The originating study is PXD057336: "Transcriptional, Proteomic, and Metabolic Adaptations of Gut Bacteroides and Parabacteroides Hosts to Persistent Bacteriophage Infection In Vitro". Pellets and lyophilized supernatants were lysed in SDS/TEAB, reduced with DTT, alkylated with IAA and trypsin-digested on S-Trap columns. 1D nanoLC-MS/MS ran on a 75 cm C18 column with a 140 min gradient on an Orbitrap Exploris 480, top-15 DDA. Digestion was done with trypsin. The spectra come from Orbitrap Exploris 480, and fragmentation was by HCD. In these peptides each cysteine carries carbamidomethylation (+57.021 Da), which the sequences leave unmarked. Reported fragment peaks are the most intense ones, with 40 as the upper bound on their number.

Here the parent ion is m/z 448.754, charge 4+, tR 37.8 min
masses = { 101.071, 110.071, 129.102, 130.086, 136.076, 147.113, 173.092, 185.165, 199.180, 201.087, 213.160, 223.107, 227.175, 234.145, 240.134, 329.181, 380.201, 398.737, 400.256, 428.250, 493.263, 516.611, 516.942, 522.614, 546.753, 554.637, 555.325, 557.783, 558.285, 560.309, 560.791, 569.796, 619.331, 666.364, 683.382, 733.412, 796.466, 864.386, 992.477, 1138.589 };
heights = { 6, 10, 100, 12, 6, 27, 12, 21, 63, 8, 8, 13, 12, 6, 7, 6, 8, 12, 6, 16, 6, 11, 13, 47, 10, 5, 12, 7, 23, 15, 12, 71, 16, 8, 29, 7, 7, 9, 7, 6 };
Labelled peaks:
110.07,imm. H
129.10,y1-H2O
130.09,y1-NH3
147.11,y1
173.09,internal AE-CO
199.18,a2
201.09,internal AE
227.18,b2
329.18,internal AEK
380.20,y10(3+)
428.25,internal AEKV
522.61,y14(3+)
560.31,y15(3+)
560.79,y10-H2O(2+)
569.80,y10(2+)
619.33,y11(2+)
683.38,y12(2+)
733.41,y6
1138.59,y10
Proposed peptides:
* LIAEKVPGNHTEEVKK (80%)
* IIAEKVPGNHTEEVKK (10%)
Measured neutral mass: 1790.987 Da